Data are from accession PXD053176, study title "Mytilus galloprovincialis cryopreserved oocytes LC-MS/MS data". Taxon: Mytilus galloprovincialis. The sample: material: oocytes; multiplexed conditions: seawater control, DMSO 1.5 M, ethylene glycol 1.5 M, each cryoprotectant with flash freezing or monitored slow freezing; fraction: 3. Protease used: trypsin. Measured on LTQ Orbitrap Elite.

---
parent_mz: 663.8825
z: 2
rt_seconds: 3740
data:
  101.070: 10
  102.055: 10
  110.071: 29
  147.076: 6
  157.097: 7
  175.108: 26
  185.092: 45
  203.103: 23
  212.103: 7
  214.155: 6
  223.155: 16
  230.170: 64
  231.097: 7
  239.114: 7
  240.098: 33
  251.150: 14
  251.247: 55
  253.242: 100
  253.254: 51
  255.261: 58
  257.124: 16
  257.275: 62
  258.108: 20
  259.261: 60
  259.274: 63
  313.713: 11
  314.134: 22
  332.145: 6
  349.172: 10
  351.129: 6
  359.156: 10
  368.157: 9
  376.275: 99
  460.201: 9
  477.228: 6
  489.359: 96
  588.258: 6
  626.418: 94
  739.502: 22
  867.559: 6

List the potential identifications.
#1 TTEQQIHLK[+229.1629] - confident

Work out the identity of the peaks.
101.070 imm(Q) | 102.055 imm(E) | 110.071 imm(H) | 175.108 a2+ | 185.092 b2-H2O+ | 203.103 b2+ | 223.155 int(IH-CO) | 230.170 intact tag | 231.097 int(TE) | 240.098 int(EQ-H2O) | 251.150 int(IH) | 257.124 int(QQ) | 258.108 int(EQ) | 314.134 b3-H2O+ | 332.145 b3+ | 359.156 int(TEQ) | 376.275 y1+ | 460.201 b4+ | 489.359 y2+ | 588.258 b5+ | 626.418 y3+ | 739.502 y4+ | 867.559 y5+

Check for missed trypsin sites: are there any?
No, none.